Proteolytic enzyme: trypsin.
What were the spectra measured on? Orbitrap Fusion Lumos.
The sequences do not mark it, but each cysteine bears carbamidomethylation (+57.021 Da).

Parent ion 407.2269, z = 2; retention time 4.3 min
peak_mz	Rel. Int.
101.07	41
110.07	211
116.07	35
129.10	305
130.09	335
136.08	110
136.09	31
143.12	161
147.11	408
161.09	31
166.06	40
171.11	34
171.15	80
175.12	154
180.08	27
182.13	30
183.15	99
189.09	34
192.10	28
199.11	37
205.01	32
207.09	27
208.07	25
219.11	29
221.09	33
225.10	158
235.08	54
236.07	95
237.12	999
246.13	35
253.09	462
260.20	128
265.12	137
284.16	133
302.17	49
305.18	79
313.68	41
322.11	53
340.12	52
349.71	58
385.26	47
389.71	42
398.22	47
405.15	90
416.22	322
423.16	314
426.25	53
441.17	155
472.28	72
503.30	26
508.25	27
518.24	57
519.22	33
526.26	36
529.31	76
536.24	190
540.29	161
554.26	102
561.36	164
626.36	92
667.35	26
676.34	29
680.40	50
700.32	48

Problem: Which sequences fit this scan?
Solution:
- DHSTLLK - very strong

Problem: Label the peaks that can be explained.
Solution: immonium H 110.07; y1-H2O 129.10; y1-NH3 130.09; y1 147.11; internal-ST-CO 161.09; internal-ST 189.09; b4++ 221.09; a2 225.10; b2-H2O 235.08; b2 253.09; y2 260.20; internal-STL-H2O 284.16; internal-STL 302.17; b3-H2O 322.11; b3 340.12; y6++ 349.71; prec-H2O++ 398.22; b4-H2O 423.16; b4 441.17; a5 526.26; b5-H2O 536.24; b5 554.26; y5 561.36; b6 667.35; y6-H2O 680.40

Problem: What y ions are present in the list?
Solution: y1, y2, y5 and y6.